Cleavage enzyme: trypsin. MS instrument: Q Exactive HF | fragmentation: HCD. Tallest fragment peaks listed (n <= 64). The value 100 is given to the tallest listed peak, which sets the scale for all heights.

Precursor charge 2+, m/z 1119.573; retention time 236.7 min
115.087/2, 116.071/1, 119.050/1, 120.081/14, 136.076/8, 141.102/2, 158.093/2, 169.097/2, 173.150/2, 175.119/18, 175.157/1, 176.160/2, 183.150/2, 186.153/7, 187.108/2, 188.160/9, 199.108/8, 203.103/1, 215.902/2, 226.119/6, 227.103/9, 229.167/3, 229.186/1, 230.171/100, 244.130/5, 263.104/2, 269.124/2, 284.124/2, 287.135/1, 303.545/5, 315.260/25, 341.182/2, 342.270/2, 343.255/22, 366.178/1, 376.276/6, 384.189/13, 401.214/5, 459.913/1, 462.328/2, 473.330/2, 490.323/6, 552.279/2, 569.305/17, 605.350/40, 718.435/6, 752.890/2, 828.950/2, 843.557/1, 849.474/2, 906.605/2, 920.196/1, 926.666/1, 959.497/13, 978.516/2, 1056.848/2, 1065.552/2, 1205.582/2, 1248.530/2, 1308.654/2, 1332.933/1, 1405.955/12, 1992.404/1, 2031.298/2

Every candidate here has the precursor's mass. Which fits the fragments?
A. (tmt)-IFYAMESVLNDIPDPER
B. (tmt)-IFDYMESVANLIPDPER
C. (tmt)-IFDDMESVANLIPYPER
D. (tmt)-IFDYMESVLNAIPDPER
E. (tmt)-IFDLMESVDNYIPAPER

(tmt)-IFDLMESVDNYIPAPER, listed as E. In terms of matched b and y ions, the counts are 4 for A, 5 for B, 5 for C, 5 for D and 11 for E.

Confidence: high
Peak annotations: 175.119: y1 | 401.214: y3 | 569.305: y5 | 959.497: y8 | 343.255: b1 | 490.323: b2 | 605.350: b3 | 718.435: b4 | 849.474: b5 | 978.516: b6 | 1065.552: b7 | 158.093: y1-NH3 | 287.135: y2-NH3 | 384.189: y3-NH3 | 552.279: y5-NH3 | 315.260: a1 | 462.328: a2 | 141.102: internal PA-CO | 169.097: internal PA | 187.108: internal SV | 199.108: internal PE-CO | 227.103: internal PE | 263.104: internal FD | 120.081: immonium F | 136.076: immonium Y | 230.171: intact tag